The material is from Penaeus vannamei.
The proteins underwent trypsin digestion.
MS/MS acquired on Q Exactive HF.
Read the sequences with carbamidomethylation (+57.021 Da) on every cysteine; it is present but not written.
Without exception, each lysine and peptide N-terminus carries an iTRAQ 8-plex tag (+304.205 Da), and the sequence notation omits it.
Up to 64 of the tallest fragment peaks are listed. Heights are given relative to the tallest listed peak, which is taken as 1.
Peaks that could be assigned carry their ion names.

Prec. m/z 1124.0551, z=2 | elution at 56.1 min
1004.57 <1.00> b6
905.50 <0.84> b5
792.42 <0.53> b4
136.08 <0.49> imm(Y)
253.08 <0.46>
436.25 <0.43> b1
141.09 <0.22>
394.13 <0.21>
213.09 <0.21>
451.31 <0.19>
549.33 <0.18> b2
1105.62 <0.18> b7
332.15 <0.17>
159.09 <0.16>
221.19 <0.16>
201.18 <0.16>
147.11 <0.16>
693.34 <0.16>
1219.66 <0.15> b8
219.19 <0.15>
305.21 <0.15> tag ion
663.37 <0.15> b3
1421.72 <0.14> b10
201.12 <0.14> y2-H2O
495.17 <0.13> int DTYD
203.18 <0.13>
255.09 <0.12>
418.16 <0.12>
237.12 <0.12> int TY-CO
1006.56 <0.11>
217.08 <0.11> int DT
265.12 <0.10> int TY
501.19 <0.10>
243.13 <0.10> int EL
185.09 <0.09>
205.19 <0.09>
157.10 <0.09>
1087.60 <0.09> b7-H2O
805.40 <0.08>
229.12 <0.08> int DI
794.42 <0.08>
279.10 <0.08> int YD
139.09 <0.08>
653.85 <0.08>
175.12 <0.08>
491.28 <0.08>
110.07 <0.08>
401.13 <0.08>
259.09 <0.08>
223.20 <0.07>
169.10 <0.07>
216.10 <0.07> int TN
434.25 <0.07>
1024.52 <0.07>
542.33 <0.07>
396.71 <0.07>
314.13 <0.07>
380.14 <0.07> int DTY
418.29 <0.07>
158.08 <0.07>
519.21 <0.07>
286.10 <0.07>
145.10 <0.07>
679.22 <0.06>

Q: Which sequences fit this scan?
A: MLNELVTNSDTYDDILS
Probability: 0.99

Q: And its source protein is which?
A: Carboxypeptidase B (C7M84_024973, A0A3R7SYN4), residues 1 to 17.

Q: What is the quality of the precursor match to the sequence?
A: m/z (calc) = 1124.0538; error = +1.1 ppm.